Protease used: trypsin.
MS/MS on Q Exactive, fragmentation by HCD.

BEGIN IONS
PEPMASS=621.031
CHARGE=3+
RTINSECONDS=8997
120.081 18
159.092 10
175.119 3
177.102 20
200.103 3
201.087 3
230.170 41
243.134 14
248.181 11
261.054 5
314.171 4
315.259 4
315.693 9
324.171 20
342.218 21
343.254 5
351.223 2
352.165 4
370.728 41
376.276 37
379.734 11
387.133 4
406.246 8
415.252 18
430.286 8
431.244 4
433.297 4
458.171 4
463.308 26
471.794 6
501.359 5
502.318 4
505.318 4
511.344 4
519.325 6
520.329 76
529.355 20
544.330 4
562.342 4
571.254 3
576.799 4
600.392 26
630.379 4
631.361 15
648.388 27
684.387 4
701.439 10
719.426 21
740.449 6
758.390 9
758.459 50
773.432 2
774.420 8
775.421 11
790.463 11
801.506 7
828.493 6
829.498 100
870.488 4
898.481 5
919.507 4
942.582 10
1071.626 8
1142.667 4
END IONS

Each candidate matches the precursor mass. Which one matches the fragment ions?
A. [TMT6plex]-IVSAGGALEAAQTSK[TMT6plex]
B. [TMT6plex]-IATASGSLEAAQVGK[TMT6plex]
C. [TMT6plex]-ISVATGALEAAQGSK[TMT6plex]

C, peptide [TMT6plex]-ISVATGALEAAQGSK[TMT6plex]. A count of matched b and y ions gives 6 for A, 3 for B and 17 for C.

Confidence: secure
Annotated peaks: y1 at 376.276 | y2 at 463.308 | y3 at 520.329 | y4 at 648.388 | y5 at 719.426 | y6 at 790.463 | y7 at 919.507 | b1 at 343.254 | b2 at 430.286 | b3 at 529.355 | b4 at 600.392 | b5 at 701.439 | b6 at 758.459 | b7 at 829.498 | b8 at 942.582 | b9 at 1071.626 | b10 at 1142.667 | y3-H2O at 502.318 | y4-H2O at 630.379 | y4-H2O 2+ at 315.693 | y6-NH3 at 773.432 | b3-H2O at 511.344 | b6-H2O at 740.449 | a1 at 315.259 | a3 at 501.359 | a7 at 801.506 | int(AQ) at 200.103 | int(EA) at 201.087 | int(LE) at 243.134 | int(ALE) at 314.171 | whole tag at 230.170